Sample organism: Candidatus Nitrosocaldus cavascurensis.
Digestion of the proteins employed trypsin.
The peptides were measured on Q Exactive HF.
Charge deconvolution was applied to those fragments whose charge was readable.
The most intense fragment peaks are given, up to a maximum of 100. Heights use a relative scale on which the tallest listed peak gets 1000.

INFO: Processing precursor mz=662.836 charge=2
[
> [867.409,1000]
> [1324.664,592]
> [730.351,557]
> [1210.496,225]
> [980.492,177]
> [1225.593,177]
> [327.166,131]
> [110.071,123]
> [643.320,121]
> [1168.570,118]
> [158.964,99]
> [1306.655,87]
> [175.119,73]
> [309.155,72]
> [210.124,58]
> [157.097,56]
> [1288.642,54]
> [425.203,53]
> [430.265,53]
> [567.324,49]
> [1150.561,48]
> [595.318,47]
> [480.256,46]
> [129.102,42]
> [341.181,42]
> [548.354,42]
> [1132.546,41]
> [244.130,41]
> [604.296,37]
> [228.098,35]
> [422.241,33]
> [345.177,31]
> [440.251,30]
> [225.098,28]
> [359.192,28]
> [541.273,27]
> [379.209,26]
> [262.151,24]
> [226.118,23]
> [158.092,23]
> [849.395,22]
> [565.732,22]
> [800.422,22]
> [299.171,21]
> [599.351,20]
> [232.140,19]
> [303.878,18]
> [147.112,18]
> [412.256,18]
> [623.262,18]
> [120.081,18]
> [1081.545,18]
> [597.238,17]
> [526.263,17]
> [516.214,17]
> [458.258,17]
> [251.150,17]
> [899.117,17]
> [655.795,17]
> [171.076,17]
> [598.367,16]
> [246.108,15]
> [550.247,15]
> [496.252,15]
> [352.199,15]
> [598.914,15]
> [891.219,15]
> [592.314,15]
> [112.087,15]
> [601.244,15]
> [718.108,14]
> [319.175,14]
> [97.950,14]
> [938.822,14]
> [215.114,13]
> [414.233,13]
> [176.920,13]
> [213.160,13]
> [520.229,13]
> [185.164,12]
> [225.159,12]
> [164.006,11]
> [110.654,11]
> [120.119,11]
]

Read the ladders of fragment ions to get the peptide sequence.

The neutral mass of the precursor (m/z 662.836, 2+) is 1323.657 Da.

The y series goes from the C-terminus, and its starting value is water plus a proton (19.018):
y1 175.119: +156.101 = R
y2 232.140: +57.021 = G
y3 379.209: +147.069 = F
y4 480.256: +101.047 = T
y5 643.320: +163.064 = Y
y6 730.351: +87.031 = S
y7 867.409: +137.058 = H
y8 980.492: +113.083 = L/I
y9 1081.545: +101.053 = T
y10 1168.570: +87.025 = S
y11 1225.593: +57.023 = G
Gap between the last y ion and the whole peptide (MH+): 99.07 = V

In the b series, reading runs from the N-terminus and begins at a proton (1.007):
b? 157.097: +156.090 = maybe R, or G + V; order not shown
b? 244.130: +87.033 = S
b? 345.177: +101.047 = T
b? 458.258: +113.081 = L/I
b? 595.318: +137.060 = H
b? 1150.561: +555.243 = an open gap
From the last b ion up to MH+ less water: 156.09 = R

Matched to VGSTIHSYTFGR, 1323.657 Da calc. Caveat: nothing in these steps tells L from I.

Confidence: 99%
Fragment ions:
* 867.409 = y7
* 1324.664 = parent
* 730.351 = y6
* 980.492 = y8
* 1225.593 = y11
* 327.166 = b4-H2O
* 110.071 = imm(H)
* 643.320 = y5
* 1168.570 = y10
* 175.119 = y1
* 157.097 = b2
* 425.203 = y7-H2O++
* 430.265 = a5
* 567.324 = a6
* 1150.561 = b11
* 595.318 = b6
* 480.256 = y4
* 129.102 = a2
* 1132.546 = b11-H2O
* 244.130 = b3
* 604.296 = y11-H2O++
* 228.098 = internal-GST-H2O
* 345.177 = b4
* 440.251 = b5-H2O
* 225.098 = internal-HS
* 359.192 = internal-GSTI
* 541.273 = y9++
* 379.209 = y3
* 226.118 = b3-H2O
* 158.092 = y1-NH3
* 849.395 = y7-H2O
* 232.140 = y2
* 120.081 = imm(F)
* 1081.545 = y9
* 458.258 = b5
* 251.150 = internal-IH
* 246.108 = internal-GST
* 352.199 = internal-TIH
* 112.087 = imm(R-NH3)
* 215.114 = y2-NH3